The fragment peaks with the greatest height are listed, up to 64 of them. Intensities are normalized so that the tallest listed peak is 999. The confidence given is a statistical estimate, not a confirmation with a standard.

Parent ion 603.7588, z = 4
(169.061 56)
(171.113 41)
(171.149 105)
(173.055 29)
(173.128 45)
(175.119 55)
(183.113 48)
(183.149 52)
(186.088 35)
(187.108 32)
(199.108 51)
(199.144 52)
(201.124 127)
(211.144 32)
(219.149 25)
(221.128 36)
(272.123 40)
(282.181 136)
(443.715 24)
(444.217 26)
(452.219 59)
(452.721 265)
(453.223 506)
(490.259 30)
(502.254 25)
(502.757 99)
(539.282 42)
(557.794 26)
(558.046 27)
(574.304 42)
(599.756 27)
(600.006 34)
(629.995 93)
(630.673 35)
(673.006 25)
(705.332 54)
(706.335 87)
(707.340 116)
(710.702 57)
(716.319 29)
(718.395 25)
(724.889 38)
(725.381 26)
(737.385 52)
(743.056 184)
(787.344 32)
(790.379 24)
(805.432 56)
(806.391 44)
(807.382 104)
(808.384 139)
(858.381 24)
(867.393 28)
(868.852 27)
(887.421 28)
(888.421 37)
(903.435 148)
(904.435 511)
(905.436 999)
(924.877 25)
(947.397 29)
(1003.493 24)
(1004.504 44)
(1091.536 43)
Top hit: GDVFTC[Carbamidomethyl]SVMHEALHNHYTQK + a calcium ion in place of two protons (+37.947 Da) (site open) [25%]; another sequence or form [75%]
Peaks accounted for:
(169.061 56) <?>
(171.113 41) <?>
(171.149 105) <?>
(173.055 29) <b2>
(173.128 45) <?>
(175.119 55) <?>
(183.113 48) <?>
(183.149 52) <?>
(186.088 35) <?>
(187.108 32) <?>
(199.108 51) <?>
(199.144 52) <?>
(201.124 127) <?>
(211.144 32) <?>
(219.149 25) <?>
(221.128 36) <?>
(272.123 40) <b3>
(282.181 136) <?>
(443.715 24) <?>
(444.217 26) <?>
(452.219 59) <?>
(452.721 265) <?>
(453.223 506) <?>
(490.259 30) <?>
(502.254 25) <?>
(502.757 99) <?>
(539.282 42) <y4>
(557.794 26) <?>
(558.046 27) <?>
(574.304 42) <?>
(599.756 27) <?>
(600.006 34) <?>
(629.995 93) <?>
(630.673 35) <?>
(673.006 25) <?>
(705.332 54) <?>
(706.335 87) <?>
(707.340 116) <?>
(710.702 57) <?>
(716.319 29) <?>
(718.395 25) <?>
(724.889 38) <?>
(725.381 26) <?>
(737.385 52) <?>
(743.056 184) <?>
(787.344 32) <?>
(790.379 24) <y6>
(805.432 56) <?>
(806.391 44) <?>
(807.382 104) <?>
(808.384 139) <?>
(858.381 24) <y14-NH3++>
(867.393 28) <?>
(868.852 27) <b15++>
(887.421 28) <?>
(888.421 37) <?>
(903.435 148) <?>
(904.435 511) <?>
(905.436 999) <?>
(924.877 25) <?>
(947.397 29) <?>
(1003.493 24) <?>
(1004.504 44) <?>
(1091.536 43) <?>

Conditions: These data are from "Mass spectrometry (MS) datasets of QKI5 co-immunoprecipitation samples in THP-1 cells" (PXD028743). Sample origin: Homo sapiens. Nuclei isolated by subcellular fractionation, lysed in RIPA buffer, immunoprecipitated with anti-QKI5 or IgG plus protein A beads; eluates run on SDS-PAGE, bands excised, in-gel trypsin digestion, desalting; LC-MS/MS on Q Exactive. Recorded for this sample: strain: THP-1; material: nuclear lysate; treatment: anti-QKI5 immunoprecipitation. Enzymatic digestion was performed using trypsin. These are HCD spectra acquired on Q Exactive.